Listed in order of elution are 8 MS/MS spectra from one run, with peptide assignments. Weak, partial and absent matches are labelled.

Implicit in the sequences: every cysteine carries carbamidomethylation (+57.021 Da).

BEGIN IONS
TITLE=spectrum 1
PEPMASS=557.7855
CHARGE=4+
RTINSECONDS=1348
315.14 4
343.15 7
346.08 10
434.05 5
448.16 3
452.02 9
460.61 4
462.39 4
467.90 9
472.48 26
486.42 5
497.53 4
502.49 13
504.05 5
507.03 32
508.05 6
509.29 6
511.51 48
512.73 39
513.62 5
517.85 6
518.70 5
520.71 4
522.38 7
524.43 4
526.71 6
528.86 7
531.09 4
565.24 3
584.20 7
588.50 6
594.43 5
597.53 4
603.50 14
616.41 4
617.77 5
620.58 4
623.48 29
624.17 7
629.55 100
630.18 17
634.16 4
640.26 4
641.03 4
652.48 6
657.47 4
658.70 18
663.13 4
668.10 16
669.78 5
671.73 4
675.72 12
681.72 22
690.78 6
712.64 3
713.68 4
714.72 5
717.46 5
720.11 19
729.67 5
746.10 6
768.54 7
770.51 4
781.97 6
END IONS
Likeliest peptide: no reliable match
Precursor neutral mass: 2227.113 Da

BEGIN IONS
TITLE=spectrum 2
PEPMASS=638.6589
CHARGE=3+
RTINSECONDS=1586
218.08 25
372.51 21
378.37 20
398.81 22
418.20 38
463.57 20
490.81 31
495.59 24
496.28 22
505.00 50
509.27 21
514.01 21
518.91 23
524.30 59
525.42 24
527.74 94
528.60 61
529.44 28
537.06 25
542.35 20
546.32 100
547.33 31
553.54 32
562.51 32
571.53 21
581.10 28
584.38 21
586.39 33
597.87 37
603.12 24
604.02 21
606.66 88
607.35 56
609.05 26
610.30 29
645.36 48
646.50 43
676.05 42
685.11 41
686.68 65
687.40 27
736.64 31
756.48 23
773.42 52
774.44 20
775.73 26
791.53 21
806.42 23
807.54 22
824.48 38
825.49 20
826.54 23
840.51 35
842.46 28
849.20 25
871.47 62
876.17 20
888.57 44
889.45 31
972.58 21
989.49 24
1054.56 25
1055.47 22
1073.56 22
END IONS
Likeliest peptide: EGKQVGSGVT[Dehydrated]TDQVQAEAK
Confidence: 0.75
Competing matches: EGKQVGS[Dehydrated]GVTTDQVQAEAK (confidence 0.10)
Same sequence; the site is what is uncertain.
Precursor neutral mass: 1912.955 Da
Fragment assignments, taking the likeliest candidate: 218.08 -> y(2), 418.20 -> y(4), 463.57 -> b(10)^2, 495.59 -> y(9)^2, 514.01 -> b(11)^2, 524.30 -> b(5)-H2O, 525.42 -> b(5)-H2O iso1, 537.06 -> y(10)^2, 542.35 -> b(5), 546.32 -> y(5), 547.33 -> y(5) iso1, 571.53 -> b(12)^2, 586.39 -> y(11)^2, 645.36 -> y(6), 676.05 -> b(14)-H2O^2, 685.11 -> b(14)^2, 686.68 -> y(14)^2, 736.64 -> y(15)^2, 773.42 -> y(7), 774.44 -> y(7) iso1, 791.53 -> y(16)-H2O^2, 842.46 -> b(9), 849.20 -> b(17)^2, 888.57 -> y(8), 889.45 -> y(8) iso1, 989.49 -> y(9), 1054.56 -> y(10)-H2O

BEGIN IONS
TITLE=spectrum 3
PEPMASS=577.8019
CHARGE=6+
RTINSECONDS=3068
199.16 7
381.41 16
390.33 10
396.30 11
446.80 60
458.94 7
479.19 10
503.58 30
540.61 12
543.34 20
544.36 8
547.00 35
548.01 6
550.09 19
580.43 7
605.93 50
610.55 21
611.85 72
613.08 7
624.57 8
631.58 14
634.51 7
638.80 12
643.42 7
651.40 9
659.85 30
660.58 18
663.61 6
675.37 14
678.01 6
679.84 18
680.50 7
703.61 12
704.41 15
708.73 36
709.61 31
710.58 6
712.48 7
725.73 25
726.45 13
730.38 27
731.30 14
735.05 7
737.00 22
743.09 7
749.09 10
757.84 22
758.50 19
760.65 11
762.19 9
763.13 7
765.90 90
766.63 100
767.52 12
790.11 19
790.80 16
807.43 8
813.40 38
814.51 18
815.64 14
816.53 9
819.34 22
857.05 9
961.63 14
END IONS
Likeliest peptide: KPVAFSDYIHPVCLPDRETAASLLQAGYKGR with an M+2 precursor
Confidence: 0.80
Competing matches: KPVAFSDYIHPVCLPDRETAASLLQ[Deamidated]AGYKGR with an M+1 precursor (confidence 0.20)
Either deamidation, or the instrument picked a heavier isotope.
Precursor neutral mass: 3460.768 Da (M+2 peak)
Fragment assignments, taking the likeliest candidate: 390.33 -> y(7)^2, 396.30 -> b(4), 446.80 -> y(8)^2, 503.58 -> y(9)^2, 543.34 -> b(5), 544.36 -> b(5) iso1, 547.00 -> y(10)^2, 580.43 -> y(5), 611.85 -> y(17)^3, 651.40 -> y(6), 678.01 -> b(12)^2, 757.84 -> b(13)^2, 766.63 -> b(20)^3, 819.34 -> b(22)^3, 857.05 -> b(23)^3

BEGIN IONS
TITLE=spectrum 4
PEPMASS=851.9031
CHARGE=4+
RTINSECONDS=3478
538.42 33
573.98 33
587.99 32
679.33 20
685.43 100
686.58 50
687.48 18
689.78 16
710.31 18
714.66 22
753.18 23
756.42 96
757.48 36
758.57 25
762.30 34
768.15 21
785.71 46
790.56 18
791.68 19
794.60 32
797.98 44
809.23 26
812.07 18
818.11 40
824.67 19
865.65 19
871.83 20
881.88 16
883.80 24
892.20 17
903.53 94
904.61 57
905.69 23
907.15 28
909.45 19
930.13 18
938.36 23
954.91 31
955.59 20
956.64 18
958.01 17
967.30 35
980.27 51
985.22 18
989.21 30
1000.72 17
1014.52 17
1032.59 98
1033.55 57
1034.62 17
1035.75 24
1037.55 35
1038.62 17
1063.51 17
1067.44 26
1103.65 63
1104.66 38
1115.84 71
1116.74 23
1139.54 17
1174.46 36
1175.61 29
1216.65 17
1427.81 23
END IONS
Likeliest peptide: TDTSHHDQDHPTFN[Deamidated]KITPNLAEFAFSLYR with an M+1 precursor
Confidence: 0.65
Competing matches: TDTSHHDQDHPTFN[Deamidated]KITPN[Deamidated]LAEFAFSLYR (confidence 0.20)
Precursor neutral mass: 3403.583 Da (M+1 peak)
Fragment assignments, taking the likeliest candidate: 538.42 -> y(4), 587.99 -> b(10)^2, 679.33 -> b(6), 685.43 -> y(5), 686.58 -> y(5) iso1, 714.66 -> y(12)^2, 756.42 -> y(6), 757.48 -> y(6) iso1, 818.11 -> b(14)^2, 881.88 -> b(15)^2, 883.80 -> b(23)^3, 903.53 -> y(7), 904.61 -> y(7) iso1, 909.45 -> y(23)^3, 938.36 -> b(16)^2, 954.91 -> y(24)^3, 989.21 -> b(17)^2, 1000.72 -> y(25)^3, 1032.59 -> y(8), 1033.55 -> y(8) iso1, 1037.55 -> b(18)^2 or b(9), 1063.51 -> y(27)^3, 1067.44 -> y(18)^2, 1103.65 -> y(9), 1104.66 -> y(9) iso1, 1115.84 -> y(19)^2, 1174.46 -> b(10), 1175.61 -> b(10) iso1, 1216.65 -> y(10), 1427.81 -> y(12)

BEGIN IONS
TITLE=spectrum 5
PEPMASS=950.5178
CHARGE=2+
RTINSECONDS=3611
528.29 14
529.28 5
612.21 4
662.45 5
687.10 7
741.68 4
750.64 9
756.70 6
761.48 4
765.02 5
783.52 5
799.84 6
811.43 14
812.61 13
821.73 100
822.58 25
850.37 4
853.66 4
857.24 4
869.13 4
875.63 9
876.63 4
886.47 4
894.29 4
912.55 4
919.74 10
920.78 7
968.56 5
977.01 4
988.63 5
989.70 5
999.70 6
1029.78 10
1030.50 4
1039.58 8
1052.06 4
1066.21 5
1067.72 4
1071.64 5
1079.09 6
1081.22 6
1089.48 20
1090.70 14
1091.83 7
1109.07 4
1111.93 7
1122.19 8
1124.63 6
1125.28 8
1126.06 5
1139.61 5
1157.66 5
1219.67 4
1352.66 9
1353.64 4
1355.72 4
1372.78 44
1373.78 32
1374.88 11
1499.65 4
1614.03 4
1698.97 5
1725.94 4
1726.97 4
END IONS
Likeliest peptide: T[Formyl]ELRPGETLNVNFLLR
Confidence: 0.50
Competing matches: [Formyl]-TELRPGETLNVNFLLR (confidence 0.40)
Same sequence; the site is what is uncertain.
Precursor neutral mass: 1899.021 Da
Fragment assignments, taking the likeliest candidate: 528.29 -> b(4), 529.28 -> b(4) iso1, 662.45 -> y(5), 687.10 -> y(12)^2, 750.64 -> b(13)^2, 761.48 -> y(6), 765.02 -> y(13)^2, 783.52 -> a(7), 811.43 -> b(7), 821.73 -> y(14)^2, 875.63 -> y(7), 876.63 -> y(7) iso1, 912.55 -> b(8), 988.63 -> y(8), 1071.64 -> y(9)-H2O, 1089.48 -> y(9), 1139.61 -> b(10), 1352.66 -> b(12), 1353.64 -> b(12) iso1, 1355.72 -> y(12)-NH3, 1372.78 -> y(12), 1373.78 -> y(12) iso1, 1499.65 -> b(13), 1725.94 -> b(15), 1726.97 -> b(15) iso1

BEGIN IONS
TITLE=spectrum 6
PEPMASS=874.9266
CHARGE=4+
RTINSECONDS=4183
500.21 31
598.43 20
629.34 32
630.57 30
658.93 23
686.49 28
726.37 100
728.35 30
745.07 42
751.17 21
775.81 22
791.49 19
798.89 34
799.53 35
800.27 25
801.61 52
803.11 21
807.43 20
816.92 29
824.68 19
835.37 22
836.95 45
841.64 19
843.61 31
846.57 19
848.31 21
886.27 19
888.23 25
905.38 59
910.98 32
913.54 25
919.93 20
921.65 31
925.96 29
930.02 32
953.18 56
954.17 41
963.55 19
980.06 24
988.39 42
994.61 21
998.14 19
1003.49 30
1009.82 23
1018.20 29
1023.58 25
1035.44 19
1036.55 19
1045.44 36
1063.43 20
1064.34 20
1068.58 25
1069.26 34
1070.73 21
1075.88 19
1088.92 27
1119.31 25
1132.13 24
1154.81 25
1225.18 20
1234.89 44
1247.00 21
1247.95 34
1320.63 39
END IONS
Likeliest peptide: no peptide assigned
Precursor neutral mass: 3495.677 Da

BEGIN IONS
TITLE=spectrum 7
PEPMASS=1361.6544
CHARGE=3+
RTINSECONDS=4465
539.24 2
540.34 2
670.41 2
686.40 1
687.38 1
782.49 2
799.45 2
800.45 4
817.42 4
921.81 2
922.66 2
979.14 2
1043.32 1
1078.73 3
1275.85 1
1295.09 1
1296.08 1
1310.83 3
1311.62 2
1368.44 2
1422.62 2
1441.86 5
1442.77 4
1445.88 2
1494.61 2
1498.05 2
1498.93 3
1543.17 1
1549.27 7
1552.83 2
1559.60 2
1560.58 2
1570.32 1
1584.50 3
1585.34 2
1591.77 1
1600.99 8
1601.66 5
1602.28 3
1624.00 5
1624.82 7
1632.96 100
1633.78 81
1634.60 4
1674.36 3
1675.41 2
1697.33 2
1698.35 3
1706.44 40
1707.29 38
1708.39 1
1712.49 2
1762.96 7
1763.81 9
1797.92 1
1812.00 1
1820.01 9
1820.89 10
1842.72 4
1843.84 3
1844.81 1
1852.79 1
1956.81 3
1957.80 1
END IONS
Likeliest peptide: IDTINLFPATLFDAYMVAQ[Deamidated]N[Deamidated]PGEWM[Oxidation]LSCQNLNHLK
Confidence: 0.15
Competing matches: IDTINLFPATLFDAYMVAQ[Deamidated]NPGEWM[Oxidation]LSCQNLNHLK with an M+1 precursor (confidence 0.10); IDTINLFPATLFDAYMVAQ[Deamidated]NPGEWM[Oxidation]LSCQNLN[Deamidated]HLK (confidence 0.05); IDTINLFPATLFDAYMVAQ[Deamidated]NPGEWM[Oxidation]LSCQN[Deamidated]LNHLK (confidence 0.05)
Precursor neutral mass: 4081.941 Da
Fragment assignments, taking the likeliest candidate: 799.45 -> b(7)-H2O, 800.45 -> b(7)-NH3, 817.42 -> b(7), 1624.82 -> y(28)-H2O^2, 1698.35 -> y(29)-H2O^2, 1763.81 -> y(30)^2, 1842.72 -> y(15)

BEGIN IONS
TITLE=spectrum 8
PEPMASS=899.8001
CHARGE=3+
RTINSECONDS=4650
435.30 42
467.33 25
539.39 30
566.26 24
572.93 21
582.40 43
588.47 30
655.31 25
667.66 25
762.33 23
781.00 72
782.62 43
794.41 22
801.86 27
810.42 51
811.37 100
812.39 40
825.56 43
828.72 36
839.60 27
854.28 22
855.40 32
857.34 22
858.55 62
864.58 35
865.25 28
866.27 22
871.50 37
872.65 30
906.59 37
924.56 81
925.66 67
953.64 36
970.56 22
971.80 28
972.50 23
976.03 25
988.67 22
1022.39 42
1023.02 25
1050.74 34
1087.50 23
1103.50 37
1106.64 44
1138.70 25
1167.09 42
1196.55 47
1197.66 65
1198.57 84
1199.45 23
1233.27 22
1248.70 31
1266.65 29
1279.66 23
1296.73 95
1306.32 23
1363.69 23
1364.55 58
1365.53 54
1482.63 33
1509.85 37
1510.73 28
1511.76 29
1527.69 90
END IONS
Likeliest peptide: NFETKDFRASLENGVLLCDLINK with an M+1 precursor
Confidence: 0.50
Competing matches: NFETKDFRASLEN[Deamidated]GVLLCDLINK (confidence 0.20)
Either deamidation, or the instrument picked a heavier isotope.
Precursor neutral mass: 2696.378 Da (M+1 peak)
Fragment assignments, taking the likeliest candidate: 572.93 -> y(10)^2, 655.31 -> b(11)^2, 762.33 -> y(6), 794.41 -> y(14)^2, 855.40 -> b(15)^2, 857.34 -> y(7)-H2O, 865.25 -> b(7)-NH3, 970.56 -> y(8)-H2O, 972.50 -> y(17)-H2O^2, 988.67 -> y(8), 1087.50 -> y(9), 1103.50 -> y(19)^2, 1196.55 -> b(10), 1266.65 -> b(22)-H2O^2

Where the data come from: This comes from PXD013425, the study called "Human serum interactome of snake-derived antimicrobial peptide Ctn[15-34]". In terms of species, the sample is from Homo sapiens. Digestion was done with trypsin. Acquisition: CID on LTQ Orbitrap Velos. Fragment masses are of low resolution, good to about 0.5 m/z.